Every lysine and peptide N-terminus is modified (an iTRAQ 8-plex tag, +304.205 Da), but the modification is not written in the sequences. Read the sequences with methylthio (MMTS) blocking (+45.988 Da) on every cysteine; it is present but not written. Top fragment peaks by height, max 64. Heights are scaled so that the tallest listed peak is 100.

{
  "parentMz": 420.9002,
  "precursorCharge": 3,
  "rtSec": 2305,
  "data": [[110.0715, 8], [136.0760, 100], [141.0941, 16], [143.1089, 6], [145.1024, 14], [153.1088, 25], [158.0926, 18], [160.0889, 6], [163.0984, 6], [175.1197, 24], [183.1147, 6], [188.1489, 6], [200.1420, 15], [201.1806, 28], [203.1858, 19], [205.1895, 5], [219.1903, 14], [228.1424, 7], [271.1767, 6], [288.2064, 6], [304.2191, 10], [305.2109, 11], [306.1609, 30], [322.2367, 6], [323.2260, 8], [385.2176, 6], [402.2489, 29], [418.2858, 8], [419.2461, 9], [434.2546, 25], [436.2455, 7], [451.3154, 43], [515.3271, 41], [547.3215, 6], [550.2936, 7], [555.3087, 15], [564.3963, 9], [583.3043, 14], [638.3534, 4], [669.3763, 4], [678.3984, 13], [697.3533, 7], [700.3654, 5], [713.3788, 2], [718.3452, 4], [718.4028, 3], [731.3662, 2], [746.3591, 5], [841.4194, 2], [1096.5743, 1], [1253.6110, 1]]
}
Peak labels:
y1 +R	175.1197
y2 +I	288.2064
y3 +N	402.2489
y4 +I	515.3271
y5 +Y	678.3984
b2 +DY	583.3043
b3 +Y	746.3591
y1-NH3	158.0926
y2-NH3	271.1767
y3-NH3	385.2176
a2	555.3087
imm(Y)	136.0760
Candidate: DYYINIR (confident)
Modified residues: only the fixed ones; Theoretical neutral mass: 1259.6817 Da; Error: -2.3 ppm; Intensity explained: 41%; Bonds covered: 5 of 6; Species: Homo sapiens; Neutral mass: 1259.679 Da; Order taken from the database: D1-Y2

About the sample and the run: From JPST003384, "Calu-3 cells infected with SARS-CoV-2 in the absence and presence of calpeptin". Species: Homo sapiens. The sample: strain: Calu-3; material: cells. Digestion: trypsin. Note that the instrument was TripleTOF 5600.